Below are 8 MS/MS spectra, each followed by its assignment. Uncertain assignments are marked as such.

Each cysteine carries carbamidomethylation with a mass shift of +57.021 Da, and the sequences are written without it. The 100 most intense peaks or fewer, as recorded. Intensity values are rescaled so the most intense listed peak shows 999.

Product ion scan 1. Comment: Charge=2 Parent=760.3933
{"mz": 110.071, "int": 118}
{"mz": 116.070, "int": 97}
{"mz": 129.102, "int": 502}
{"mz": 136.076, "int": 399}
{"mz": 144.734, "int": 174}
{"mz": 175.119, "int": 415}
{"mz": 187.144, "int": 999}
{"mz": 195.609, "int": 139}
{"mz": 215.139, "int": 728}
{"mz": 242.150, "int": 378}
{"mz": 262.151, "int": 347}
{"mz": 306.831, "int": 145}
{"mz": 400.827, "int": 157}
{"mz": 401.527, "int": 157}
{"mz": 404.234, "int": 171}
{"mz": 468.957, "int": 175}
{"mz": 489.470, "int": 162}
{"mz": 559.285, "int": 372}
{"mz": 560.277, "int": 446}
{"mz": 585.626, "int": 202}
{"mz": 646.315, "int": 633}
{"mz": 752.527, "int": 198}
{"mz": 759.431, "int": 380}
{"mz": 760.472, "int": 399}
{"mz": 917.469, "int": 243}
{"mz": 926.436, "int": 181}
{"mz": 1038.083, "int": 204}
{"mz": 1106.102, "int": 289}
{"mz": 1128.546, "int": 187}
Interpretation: TIIQM(+15.99)GTISPAESR, highly likely
Formula: C63H110N18O23S | Theoretical neutral mass: 1518.7712 Da
Peak assignments:
mz,ion
175.12,y1+
187.14,a2+
215.14,b2+
242.15,int. IQ
262.15,y2+
559.29,y5+
646.32,y6+
917.47,y9+

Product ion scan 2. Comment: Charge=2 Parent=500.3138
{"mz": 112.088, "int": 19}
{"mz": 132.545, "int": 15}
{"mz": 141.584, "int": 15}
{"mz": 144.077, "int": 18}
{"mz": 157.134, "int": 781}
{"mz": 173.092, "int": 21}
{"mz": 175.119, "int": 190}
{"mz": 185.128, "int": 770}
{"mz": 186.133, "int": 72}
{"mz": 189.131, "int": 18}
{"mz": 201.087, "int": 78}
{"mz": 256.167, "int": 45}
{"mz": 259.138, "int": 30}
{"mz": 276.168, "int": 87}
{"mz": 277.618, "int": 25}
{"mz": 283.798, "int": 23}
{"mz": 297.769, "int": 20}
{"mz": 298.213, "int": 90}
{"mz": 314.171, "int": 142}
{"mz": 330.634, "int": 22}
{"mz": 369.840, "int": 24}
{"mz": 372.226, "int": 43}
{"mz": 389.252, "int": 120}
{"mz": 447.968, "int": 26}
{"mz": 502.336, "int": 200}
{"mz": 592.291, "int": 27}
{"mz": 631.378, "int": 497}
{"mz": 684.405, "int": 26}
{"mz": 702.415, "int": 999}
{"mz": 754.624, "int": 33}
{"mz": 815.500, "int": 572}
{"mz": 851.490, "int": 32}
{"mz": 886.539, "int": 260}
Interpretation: LAIAEIITR, almost certain
Formula: C45H82N12O13 | Theoretical neutral mass: 998.6124 Da
Peak assignments:
mz,ion
112.09,Imm-R-NH3
157.13,a2+
173.09,int. AE-CO
175.12,y1+
185.13,b2+
186.13,b2+ isotope
201.09,int. AE
256.17,int. AIA
259.14,y2-NH3+
276.17,y2+
298.21,b3+
314.17,int. IAE
372.23,y3-NH3+
389.25,y3+
502.34,y4+
631.38,y5+
684.41,y6-H2O+
702.42,y6+
815.50,y7+
886.54,y8+

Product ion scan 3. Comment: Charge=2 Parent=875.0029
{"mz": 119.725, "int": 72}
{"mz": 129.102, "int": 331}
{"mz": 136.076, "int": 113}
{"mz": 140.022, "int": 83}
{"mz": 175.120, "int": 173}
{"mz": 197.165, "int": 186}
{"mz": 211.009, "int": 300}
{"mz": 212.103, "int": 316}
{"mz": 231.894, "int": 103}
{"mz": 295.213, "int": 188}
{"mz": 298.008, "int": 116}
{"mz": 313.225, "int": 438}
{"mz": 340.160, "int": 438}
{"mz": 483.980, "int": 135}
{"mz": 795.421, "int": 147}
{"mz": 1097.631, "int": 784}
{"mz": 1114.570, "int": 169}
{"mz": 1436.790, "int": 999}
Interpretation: KAIPNQPLTGEALLQR, about even
Peak assignments:
mz,ion
175.12,y1+
212.10,int. PN
295.21,b3-H2O+
313.23,b3+
340.16,int. PNQ
1097.63,y10+
1436.79,y13+

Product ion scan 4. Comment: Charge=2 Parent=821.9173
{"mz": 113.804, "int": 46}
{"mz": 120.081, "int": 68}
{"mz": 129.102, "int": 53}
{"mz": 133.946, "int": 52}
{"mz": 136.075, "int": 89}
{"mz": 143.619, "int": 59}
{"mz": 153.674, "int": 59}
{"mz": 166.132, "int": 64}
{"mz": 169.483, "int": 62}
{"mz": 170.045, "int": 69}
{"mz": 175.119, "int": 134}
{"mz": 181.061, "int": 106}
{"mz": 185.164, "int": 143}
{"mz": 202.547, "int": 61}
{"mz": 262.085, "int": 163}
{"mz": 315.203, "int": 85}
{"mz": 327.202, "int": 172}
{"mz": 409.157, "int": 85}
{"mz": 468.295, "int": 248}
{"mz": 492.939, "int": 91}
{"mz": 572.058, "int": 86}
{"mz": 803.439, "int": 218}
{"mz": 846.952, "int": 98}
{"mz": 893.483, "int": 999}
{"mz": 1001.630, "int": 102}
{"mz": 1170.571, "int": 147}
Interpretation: VLNM(+15.99)FEPAEQPPVR, highly likely
Formula: C73H115N19O22S | Theoretical neutral mass: 1641.8185 Da
Peak assignments:
mz,ion
120.08,Imm-F
175.12,y1+
185.16,a2+
262.09,int. NM(+15.99)
327.20,b3+
409.16,int. NM(+15.99)F
468.30,y4+
893.48,y8+

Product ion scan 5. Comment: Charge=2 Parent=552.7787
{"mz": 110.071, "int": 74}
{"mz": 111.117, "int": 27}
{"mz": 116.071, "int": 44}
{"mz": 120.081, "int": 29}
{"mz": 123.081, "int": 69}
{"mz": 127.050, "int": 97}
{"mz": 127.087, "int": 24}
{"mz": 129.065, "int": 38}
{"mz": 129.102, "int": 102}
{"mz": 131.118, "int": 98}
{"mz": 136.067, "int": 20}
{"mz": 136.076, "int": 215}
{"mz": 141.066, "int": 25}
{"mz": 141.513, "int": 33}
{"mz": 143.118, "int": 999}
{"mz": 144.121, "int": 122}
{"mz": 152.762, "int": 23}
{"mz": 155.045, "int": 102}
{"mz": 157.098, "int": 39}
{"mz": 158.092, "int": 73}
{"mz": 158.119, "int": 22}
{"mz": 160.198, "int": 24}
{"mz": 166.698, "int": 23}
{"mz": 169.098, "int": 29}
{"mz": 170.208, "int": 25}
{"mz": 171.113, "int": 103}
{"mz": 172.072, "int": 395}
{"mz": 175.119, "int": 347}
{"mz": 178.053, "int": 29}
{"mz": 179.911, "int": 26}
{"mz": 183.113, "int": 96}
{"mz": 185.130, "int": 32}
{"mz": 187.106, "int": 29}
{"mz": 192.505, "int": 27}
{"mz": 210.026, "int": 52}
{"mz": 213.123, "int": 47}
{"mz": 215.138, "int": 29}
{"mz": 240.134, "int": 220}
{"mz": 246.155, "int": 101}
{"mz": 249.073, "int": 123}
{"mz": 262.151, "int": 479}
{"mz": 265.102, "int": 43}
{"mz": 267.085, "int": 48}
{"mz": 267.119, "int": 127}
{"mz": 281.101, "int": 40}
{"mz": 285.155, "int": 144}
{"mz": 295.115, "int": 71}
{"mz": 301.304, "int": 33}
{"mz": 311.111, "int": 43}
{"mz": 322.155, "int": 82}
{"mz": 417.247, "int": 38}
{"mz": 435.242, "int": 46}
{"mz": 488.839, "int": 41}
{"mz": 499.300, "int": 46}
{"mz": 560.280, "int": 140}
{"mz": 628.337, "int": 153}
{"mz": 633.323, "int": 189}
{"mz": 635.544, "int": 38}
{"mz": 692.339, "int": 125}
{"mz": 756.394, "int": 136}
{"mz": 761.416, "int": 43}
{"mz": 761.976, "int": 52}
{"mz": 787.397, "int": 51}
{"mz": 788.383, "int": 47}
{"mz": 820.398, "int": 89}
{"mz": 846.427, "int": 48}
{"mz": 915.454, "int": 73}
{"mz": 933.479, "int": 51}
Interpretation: GNLQEQLM(+15.99)R, almost certain
Formula: C44H77N15O16S | Theoretical neutral mass: 1103.5393 Da
Peak assignments:
mz,ion
155.05,b2-NH3+
158.09,y1-NH3+
172.07,b2+
175.12,y1+
285.16,b3+
322.16,y2+
435.24,y3+
499.30,y4-CH4SO+
628.34,y5-CH4SO+
692.34,y5+
756.39,y6-CH4SO+
820.40,y6+
933.48,y7+

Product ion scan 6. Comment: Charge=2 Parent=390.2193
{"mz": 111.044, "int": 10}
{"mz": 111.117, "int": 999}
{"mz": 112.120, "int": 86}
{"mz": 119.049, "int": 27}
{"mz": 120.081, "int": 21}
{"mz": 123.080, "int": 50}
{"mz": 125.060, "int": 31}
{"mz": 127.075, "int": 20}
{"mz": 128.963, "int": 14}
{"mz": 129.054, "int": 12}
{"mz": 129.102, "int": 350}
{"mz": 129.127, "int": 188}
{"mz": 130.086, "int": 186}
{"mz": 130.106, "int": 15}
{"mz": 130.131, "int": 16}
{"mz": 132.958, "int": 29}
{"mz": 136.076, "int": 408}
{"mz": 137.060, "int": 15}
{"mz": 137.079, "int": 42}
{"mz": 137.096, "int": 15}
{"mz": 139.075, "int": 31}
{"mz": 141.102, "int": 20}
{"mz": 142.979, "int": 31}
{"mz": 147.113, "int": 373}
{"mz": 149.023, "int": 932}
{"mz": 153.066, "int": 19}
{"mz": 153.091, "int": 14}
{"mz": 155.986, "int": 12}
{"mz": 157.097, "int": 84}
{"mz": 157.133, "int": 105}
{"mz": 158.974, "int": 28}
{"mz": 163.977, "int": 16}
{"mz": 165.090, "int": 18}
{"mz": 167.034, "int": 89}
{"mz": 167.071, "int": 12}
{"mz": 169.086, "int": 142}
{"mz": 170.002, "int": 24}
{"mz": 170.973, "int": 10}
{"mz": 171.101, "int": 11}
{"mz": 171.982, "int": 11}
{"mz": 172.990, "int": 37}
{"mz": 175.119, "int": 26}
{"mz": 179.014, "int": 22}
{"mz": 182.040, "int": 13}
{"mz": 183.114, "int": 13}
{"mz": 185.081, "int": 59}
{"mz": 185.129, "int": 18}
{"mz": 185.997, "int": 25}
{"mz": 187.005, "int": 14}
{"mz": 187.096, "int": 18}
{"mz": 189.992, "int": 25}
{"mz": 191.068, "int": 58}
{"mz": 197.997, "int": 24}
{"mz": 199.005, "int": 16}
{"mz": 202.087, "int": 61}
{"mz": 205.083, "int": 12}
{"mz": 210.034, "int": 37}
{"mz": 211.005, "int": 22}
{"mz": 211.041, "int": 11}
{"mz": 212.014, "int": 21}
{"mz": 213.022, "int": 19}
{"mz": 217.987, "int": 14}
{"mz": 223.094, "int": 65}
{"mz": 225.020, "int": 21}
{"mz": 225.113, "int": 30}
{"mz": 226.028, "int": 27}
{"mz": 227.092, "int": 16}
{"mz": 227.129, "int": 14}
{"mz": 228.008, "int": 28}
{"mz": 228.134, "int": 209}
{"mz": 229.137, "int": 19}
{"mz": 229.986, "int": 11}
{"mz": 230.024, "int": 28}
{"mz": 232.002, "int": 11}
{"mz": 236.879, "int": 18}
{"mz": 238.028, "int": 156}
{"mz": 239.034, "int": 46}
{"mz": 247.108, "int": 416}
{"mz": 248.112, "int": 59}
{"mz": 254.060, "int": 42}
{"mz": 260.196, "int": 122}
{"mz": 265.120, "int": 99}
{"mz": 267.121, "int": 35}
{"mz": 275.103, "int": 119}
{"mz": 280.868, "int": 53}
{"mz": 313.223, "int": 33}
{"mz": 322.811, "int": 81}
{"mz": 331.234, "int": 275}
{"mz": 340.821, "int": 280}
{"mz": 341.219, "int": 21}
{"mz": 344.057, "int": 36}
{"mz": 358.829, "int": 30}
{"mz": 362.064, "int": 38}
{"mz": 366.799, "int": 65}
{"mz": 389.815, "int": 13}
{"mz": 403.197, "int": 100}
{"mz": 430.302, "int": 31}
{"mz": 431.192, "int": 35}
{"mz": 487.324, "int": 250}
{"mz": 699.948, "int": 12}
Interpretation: EYGVAIK, highly likely
Formula: C36H58N8O11 | Theoretical neutral mass: 778.4225 Da
Peak assignments:
mz,ion
129.10,y1-H2O+
130.09,y1-NH3+
130.11,y1-H2O+ isotope
136.08,Imm-Y
137.08,Imm-Y isotope
147.11,y1+
228.13,int. GVA
229.14,int. GVA isotope
260.20,y2+
265.12,a2+
275.10,b2-H2O+
313.22,y3-H2O+
331.23,y3+
341.22,int. GVAI
430.30,y4+
431.19,b4-H2O+
487.32,y5+

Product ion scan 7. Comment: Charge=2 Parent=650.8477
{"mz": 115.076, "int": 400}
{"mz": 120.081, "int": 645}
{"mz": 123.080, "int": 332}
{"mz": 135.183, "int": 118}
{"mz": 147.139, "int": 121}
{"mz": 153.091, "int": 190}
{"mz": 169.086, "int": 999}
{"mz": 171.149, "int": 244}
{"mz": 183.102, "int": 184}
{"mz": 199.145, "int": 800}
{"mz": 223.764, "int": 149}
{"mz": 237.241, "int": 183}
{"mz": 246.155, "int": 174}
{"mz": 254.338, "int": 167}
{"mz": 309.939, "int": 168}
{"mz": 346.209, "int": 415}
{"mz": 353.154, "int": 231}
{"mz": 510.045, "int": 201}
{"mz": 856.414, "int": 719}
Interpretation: VVFVPDTVPGDR, highly likely
Formula: C59H93N15O18 | Theoretical neutral mass: 1299.6823 Da
Peak assignments:
mz,ion
120.08,Imm-F
171.15,a2+
199.15,b2+
346.21,b3+
856.41,y8+

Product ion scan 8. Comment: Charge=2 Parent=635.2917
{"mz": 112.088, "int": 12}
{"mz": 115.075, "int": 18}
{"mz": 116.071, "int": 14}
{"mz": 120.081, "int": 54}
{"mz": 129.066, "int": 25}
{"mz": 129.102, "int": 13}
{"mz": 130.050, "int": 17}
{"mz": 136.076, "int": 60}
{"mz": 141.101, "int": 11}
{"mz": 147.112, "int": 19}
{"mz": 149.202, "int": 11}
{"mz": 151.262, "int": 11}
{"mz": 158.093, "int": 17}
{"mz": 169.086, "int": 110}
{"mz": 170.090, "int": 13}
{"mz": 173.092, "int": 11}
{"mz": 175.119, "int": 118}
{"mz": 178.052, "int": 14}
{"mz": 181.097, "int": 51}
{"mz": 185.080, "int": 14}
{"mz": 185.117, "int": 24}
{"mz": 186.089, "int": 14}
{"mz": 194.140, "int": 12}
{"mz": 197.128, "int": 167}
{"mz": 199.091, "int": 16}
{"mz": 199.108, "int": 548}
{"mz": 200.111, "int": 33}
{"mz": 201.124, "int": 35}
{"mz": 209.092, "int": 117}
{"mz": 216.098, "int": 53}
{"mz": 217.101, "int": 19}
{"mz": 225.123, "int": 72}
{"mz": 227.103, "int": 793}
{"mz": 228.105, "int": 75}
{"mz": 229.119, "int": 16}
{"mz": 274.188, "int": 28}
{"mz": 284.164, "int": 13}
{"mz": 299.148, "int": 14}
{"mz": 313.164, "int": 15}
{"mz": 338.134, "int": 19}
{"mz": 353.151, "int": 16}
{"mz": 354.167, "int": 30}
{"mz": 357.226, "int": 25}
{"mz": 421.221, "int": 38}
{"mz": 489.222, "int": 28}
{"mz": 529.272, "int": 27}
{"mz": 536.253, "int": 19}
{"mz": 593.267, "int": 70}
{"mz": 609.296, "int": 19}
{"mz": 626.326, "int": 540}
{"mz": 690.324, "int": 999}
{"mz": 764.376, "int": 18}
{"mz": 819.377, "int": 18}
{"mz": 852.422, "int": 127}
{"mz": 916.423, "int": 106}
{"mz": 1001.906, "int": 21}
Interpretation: (-17.03)-QLEPEPGDM(+15.99)VR, almost certain
Formula: C53H84N14O20S | Theoretical neutral mass: 1268.5707 Da
Peak assignments:
mz,ion
112.09,Imm-R-NH3
158.09,y1-NH3+
175.12,y1+
197.13,a2+
225.12,b2+
274.19,y2+
354.17,b3+
357.23,y3-CH4SO+
421.22,y3+
529.27,y5-CH4SO+
536.25,y4+
593.27,y5+
626.33,y6-CH4SO+
690.32,y6+
819.38,y7+
852.42,y8-CH4SO+
916.42,y8+

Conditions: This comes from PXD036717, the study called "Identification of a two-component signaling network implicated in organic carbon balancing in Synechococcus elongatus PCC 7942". Derived from Synechococcus elongatus PCC 7942 = FACHB-805. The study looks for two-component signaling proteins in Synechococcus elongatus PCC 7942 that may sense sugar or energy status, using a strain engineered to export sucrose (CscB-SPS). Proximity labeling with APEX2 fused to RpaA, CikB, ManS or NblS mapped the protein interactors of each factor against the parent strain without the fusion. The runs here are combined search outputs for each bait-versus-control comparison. The enzyme used for digestion was trypsin. Instrument for these spectra: Q Exactive. Fragment m/z values are singly charged equivalents where a charge could be assigned, and as recorded otherwise.